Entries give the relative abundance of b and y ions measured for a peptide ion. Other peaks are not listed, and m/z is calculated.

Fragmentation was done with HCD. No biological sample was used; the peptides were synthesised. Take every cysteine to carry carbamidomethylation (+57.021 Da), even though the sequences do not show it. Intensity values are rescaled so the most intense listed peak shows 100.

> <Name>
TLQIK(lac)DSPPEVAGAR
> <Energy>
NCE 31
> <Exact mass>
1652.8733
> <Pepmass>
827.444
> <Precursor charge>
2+
[175.119:47] <y1>
[215.139:53] <b2>
[246.156:2] <y2>
[303.178:21] <y3>
[343.198:100] <b3>
[374.215:31] <y4>
[442.235:9] <y9 2+>
[456.282:33] <b4>
[473.283:22] <y5>
[591.306:4] <b10 2+>
[656.349:3] <y12 2+>
[656.398:11] <b5>
[699.378:32] <y7>
[720.378:5] <y13 2+>
[771.425:1] <b6>
[796.431:66] <y8>
[858.457:1] <b7>
[883.463:64] <y9>
[955.509:4] <b8>
[998.490:55] <y10>
[1181.605:2] <b10>
[1198.606:76] <y11>
[1311.690:29] <y12>
[1351.710:3] <b12>
[1439.749:6] <y13>
[1479.769:1] <b14>
$$$$

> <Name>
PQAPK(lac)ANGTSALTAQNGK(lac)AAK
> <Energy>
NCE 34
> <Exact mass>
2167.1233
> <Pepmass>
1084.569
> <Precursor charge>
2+
[147.113:11] <y1>
[218.150:17] <y2>
[226.119:100] <b2>
[289.187:22] <y3>
[297.156:67] <b3>
[546.325:37] <y5>
[594.325:13] <b5>
[660.367:32] <y6>
[665.362:19] <b6>
[788.426:25] <y7>
[859.463:50] <y8>
[936.495:16] <y18 2+>
[960.511:41] <y9>
[1073.595:19] <y10>
[1144.632:18] <y11>
[1231.664:31] <y12>
[1332.712:18] <y13>
[1380.712:11] <b14>
[1389.733:21] <y14>
[1503.776:40] <y15>
[1574.813:26] <y16>
[1871.982:34] <y18>
$$$$

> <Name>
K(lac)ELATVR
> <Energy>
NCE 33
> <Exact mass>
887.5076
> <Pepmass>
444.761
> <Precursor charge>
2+
[175.119:44] <y1>
[274.187:9] <y2>
[308.171:1] <b5 2+>
[330.166:23] <b2>
[375.235:24] <y3>
[443.250:8] <b3>
[446.272:53] <y4>
[559.356:100] <y5>
[688.399:60] <y6>
[714.403:2] <b6>
$$$$

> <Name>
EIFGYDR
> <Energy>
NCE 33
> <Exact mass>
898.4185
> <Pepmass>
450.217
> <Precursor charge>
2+
[175.119:49] <y1>
[243.134:8] <b2>
[290.146:11] <y2>
[329.153:4] <y5 2+>
[453.209:22] <y3>
[510.231:100] <y4>
[657.299:95] <y5>
$$$$

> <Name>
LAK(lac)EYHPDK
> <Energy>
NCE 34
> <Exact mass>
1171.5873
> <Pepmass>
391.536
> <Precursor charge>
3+
[147.113:33] <y1>
[180.100:3] <y3 2+>
[185.128:8] <b2>
[262.140:30] <y2>
[330.161:15] <y5 2+>
[359.193:100] <y3>
[385.245:5] <b3>
[494.740:6] <y7 2+>
[496.251:9] <y4>
[514.287:4] <b4>
[530.259:2] <y8 2+>
[659.315:13] <y5>
[788.357:25] <y6>
[988.473:5] <y7>
$$$$

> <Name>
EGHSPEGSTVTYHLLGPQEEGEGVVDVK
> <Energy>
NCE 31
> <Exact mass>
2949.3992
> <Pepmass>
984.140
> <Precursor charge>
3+
[147.113:17] <y1>
[187.071:1] <b2>
[246.181:24] <y2>
[324.130:27] <b3>
[361.208:10] <y3>
[411.162:30] <b4>
[460.277:8] <y4>
[491.217:1] <b10 2+>
[508.215:2] <b5>
[559.345:1] <y5>
[616.366:7] <y6>
[623.273:2] <b12 2+>
[637.258:1] <b6>
[643.317:5] <y12 2+>
[691.802:12] <b13 2+>
[728.370:1] <y14 2+>
[745.409:1] <y7>
[748.344:12] <b14 2+>
[781.311:1] <b8>
[784.912:2] <y15 2+>
[802.430:12] <y8>
[804.886:1] <b15 2+>
[833.397:2] <b16 2+>
[882.359:1] <b9>
[931.473:2] <y9>
[945.953:1] <b18 2+>
[981.427:4] <b10>
[985.497:100] <y18 2+>
[1010.474:1] <b19 2+>
[1060.516:4] <y10>
[1074.995:1] <b20 2+>
[1082.475:1] <b11>
[1157.582:1] <y22 2+>
[1168.027:3] <b22 2+>
[1196.538:3] <b23 2+>
[1245.538:3] <b12>
[1270.629:10] <y24 2+>
[1285.627:11] <y12>
[1314.145:12] <y25 2+>
[1342.649:18] <y13>
[1353.120:4] <b26 2+>
[1382.597:1] <b13>
[1455.733:5] <y14>
[1705.875:1] <y16>
[1868.939:1] <y17>
$$$$

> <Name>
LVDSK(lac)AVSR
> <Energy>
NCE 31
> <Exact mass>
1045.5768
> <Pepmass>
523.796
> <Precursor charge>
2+
[175.119:12] <y1>
[213.160:25] <b2>
[262.151:11] <y2>
[316.690:2] <y5 2+>
[328.187:7] <b3>
[360.206:2] <y6 2+>
[361.219:7] <y3>
[417.719:3] <y7 2+>
[432.257:21] <y4>
[467.254:2] <y8 2+>
[615.335:2] <b5>
[632.373:7] <y5>
[686.372:1] <b6>
[719.405:27] <y6>
[785.440:1] <b7>
[834.432:100] <y7>
[933.500:17] <y8>
$$$$

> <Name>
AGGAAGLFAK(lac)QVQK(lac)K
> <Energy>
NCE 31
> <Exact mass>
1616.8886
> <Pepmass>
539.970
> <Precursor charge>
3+
[129.066:31] <b2>
[147.113:100] <y1>
[186.087:56] <b3>
[257.124:30] <b4>
[328.162:13] <b5>
[347.229:20] <y2>
[451.769:7] <y6 2+>
[458.748:4] <b10 2+>
[475.287:27] <y3>
[498.267:2] <b7>
[560.822:7] <y8 2+>
[572.311:10] <b12 2+>
[574.356:34] <y4>
[645.336:11] <b8>
[681.393:7] <y11 2+>
[702.414:42] <y5>
[716.373:13] <b9>
[902.531:12] <y6>
[916.489:7] <b10>
[973.568:30] <y7>
[1233.720:1] <y9>
[1290.742:5] <y10>
$$$$

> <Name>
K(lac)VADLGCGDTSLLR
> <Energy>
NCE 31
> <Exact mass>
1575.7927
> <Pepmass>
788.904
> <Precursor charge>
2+
[175.119:100] <y1>
[288.203:4] <y2>
[300.192:51] <b2>
[371.229:39] <b3>
[381.211:5] <y7 2+>
[408.700:1] <b7 2+>
[486.256:41] <b4>
[489.737:16] <y9 2+>
[599.340:10] <b5>
[816.392:2] <b7>
[873.413:2] <b8>
[978.467:4] <y9>
[1206.578:8] <y11>
[1277.615:1] <y12>
[1376.684:4] <y13>
$$$$

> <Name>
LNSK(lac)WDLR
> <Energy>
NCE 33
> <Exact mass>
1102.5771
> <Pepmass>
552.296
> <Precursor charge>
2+
[175.119:17] <y1>
[228.134:24] <b2>
[258.145:2] <b4 2+>
[288.203:88] <y2>
[315.166:7] <b3>
[395.216:3] <y5 2+>
[403.230:18] <y3>
[438.732:3] <y6 2+>
[495.754:3] <y7 2+>
[515.282:2] <b4>
[589.309:57] <y4>
[789.425:25] <y5>
[876.457:100] <y6>
[990.500:43] <y7>
$$$$

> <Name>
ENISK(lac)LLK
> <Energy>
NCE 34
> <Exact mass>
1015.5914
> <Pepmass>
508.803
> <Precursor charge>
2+
[147.113:42] <y1>
[244.093:21] <b2>
[260.197:40] <y2>
[357.177:2] <b3>
[373.281:24] <y3>
[573.397:30] <y4>
[660.429:100] <y5>
[773.513:30] <y6>
[887.556:5] <y7>
$$$$

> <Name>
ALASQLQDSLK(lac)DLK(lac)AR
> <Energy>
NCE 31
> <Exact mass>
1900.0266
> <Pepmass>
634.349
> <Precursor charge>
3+
[175.119:28] <y1>
[185.128:50] <b2>
[223.640:1] <y3 2+>
[246.156:33] <y2>
[256.166:16] <b3>
[280.182:4] <y4 2+>
[337.695:1] <y5 2+>
[343.198:7] <b4>
[437.753:22] <y6 2+>
[446.272:38] <y3>
[471.256:13] <b5>
[494.295:4] <y7 2+>
[559.356:40] <y4>
[584.340:13] <b6>
[659.354:1] <y10 2+>
[674.383:100] <y5>
[712.399:4] <b7>
[715.896:1] <y11 2+>
[827.426:5] <b8>
[874.499:68] <y6>
[914.458:5] <b9>
[987.583:10] <y7>
[1027.542:3] <b10>
[1074.615:12] <y8>
[1189.642:10] <y9>
[1227.658:1] <b11>
[1317.701:5] <y10>
[1342.685:1] <b12>
[1430.785:3] <y11>
$$$$

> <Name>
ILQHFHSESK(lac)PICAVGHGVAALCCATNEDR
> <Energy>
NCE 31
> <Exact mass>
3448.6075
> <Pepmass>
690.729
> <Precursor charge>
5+
[175.119:51] <y1>
[227.175:14] <b2>
[290.146:10] <y2>
[317.643:10] <y5 2+>
[355.234:2] <b3>
[388.714:3] <b6 2+>
[496.751:2] <b8 2+>
[533.231:37] <y4>
[540.267:9] <b9 2+>
[574.287:1] <b14 3+>
[626.317:19] <b16 3+>
[634.279:100] <y5>
[639.361:7] <b5>
[640.325:34] <b10 2+>
[688.852:5] <b11 2+>
[690.306:2] <y12 2+>
[691.011:6] <b18 3+>
[705.316:26] <y6>
[718.816:5] <y13 2+>
[745.394:10] <b12 2+>
[776.420:10] <b6>
[825.409:3] <b13 2+>
[860.927:5] <b14 2+>
[938.972:3] <b16 2+>
[939.453:3] <b25 3+>
[973.135:6] <b26 3+>
[980.925:1] <y18 2+>
[1036.013:5] <b18 2+>
[1279.643:14] <b10>
$$$$

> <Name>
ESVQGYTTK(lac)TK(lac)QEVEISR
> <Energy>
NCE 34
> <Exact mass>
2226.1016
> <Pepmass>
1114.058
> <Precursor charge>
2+
[175.119:41] <y1>
[262.151:39] <y2>
[375.235:25] <y3>
[504.278:34] <y4>
[603.346:40] <y5>
[732.389:29] <y6>
[860.447:43] <y7>
[1060.563:48] <y8>
[1161.611:100] <y9>
[1361.727:47] <y10>
[1462.775:62] <y11>
[1563.822:81] <y12>
[1726.886:27] <y13>
[1783.907:38] <y14>
$$$$